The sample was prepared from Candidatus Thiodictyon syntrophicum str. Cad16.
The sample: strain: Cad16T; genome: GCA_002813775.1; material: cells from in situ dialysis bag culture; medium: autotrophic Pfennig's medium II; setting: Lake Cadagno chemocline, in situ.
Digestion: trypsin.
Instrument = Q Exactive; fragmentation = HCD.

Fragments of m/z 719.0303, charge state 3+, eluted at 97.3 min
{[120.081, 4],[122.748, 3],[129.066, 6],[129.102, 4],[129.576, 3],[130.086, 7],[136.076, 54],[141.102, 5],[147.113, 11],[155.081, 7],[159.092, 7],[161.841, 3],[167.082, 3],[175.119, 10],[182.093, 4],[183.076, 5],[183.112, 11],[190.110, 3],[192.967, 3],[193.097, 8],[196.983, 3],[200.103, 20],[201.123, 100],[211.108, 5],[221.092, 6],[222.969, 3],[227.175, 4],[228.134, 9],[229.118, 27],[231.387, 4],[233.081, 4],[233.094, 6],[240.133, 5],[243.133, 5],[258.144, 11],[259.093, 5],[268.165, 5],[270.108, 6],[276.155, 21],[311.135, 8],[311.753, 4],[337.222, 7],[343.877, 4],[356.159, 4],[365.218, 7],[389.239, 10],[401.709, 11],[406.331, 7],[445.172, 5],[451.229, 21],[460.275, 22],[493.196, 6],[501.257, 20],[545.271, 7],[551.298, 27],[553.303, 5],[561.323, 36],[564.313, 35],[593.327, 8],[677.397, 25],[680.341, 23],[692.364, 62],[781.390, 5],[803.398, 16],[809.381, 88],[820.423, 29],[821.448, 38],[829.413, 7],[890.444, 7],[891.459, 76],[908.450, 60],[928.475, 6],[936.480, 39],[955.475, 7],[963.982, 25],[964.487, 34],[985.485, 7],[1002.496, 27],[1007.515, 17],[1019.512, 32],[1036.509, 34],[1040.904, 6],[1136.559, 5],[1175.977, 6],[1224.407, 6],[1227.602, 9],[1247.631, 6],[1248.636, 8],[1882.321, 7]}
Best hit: DLPPGLWEEVQAQMTALEK
Posterior probability: 0.99
Monoisotopic mass: 2154.0667 Da | Mass error: +1.1 ppm | Explained intensity: 60% | Cleavages seen: 12 of 18 | Protein match: Pyruvate, phosphate dikinase (THSYN_04510, A0A2K8U4G1) | Protein positions: 61-79 | Taxon: Candidatus Thiodictyon | Residues whose order the peaks leave open: D1-L2, P3-L6, W7-E8, E9-V10
Peak identities: y1-H2O (129.102), y2-H2O^2 (129.576), y1-NH3 (130.086), y1 (147.113), PG internal (155.081), Imm-W (159.092), QA internal (200.103), a2 (201.123), b2-H2O (211.108), VQ internal (228.134), b2 (229.118), MT internal (233.094), LE internal (243.133), y2-H2O (258.144), EE internal (259.093), PGL internal (268.165), y2 (276.155), LPPG internal (365.218), y3 (389.239), y7-H2O^2 (401.709), WEE internal (445.172), y4 (460.275), y9-H2O^2 (501.257), PPGLW internal (551.298), y5 (561.323), b6 (593.327), PPGLWE internal (680.341), y6 (692.364), y7-NH3 (803.398), y7 (820.423), y14-H2O^2 (829.413), b8-H2O (890.444), y8 (891.459), b8 (908.450), y17-NH3^2 (955.475), y17^2 (963.982), y17^2 M+1 (964.487), y9-NH3 (1002.496), y9 (1019.512), b10 (1136.559), y11 (1247.631), y11 M+1 (1248.636)